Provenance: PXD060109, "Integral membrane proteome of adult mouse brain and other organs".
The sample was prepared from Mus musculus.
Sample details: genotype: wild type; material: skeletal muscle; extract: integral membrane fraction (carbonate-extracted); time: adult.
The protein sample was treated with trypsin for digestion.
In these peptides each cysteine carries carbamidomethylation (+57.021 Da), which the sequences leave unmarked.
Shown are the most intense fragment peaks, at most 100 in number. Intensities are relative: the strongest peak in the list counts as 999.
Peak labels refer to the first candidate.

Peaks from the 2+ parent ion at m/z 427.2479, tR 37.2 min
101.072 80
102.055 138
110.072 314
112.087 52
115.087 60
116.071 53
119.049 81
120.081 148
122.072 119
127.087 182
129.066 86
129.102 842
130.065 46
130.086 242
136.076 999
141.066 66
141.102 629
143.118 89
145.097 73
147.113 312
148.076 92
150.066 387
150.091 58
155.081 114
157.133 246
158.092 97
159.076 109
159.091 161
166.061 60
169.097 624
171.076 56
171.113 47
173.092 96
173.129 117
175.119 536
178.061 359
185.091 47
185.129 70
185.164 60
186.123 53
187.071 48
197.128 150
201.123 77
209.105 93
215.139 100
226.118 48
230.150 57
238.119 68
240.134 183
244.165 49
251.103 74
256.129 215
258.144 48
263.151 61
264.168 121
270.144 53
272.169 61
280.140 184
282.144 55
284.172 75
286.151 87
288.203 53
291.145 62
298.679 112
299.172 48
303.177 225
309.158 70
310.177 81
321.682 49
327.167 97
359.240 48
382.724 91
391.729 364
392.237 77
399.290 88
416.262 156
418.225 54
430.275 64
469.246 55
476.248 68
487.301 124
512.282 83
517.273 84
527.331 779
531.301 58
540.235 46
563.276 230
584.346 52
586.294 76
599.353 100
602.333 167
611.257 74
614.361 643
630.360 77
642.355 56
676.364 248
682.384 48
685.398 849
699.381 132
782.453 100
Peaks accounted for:
112.087 immonium R-NH3
141.102 a2
158.092 y1-NH3
169.097 b2
175.119 y1
238.119 int(PAS-H2O)
240.134 b3
256.129 int(PAS)
264.168 y5(2+)
288.203 y2
298.679 y6-H2O(2+)
299.172 y6-NH3(2+)
309.158 b4-H2O
327.167 b4
359.240 y3
382.724 y8-H2O(2+)
391.729 y8(2+)
430.275 y4
527.331 y5
614.361 y6
685.398 y7
782.453 y8
Peptide: APASPAAIR
P(correct): 99%
Modified residues: none | Theoretical neutral mass: 852.4818 Da | Precursor mass error: -0.6 ppm | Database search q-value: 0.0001 | Species: Mus musculus | Observed mass: 852.481 Da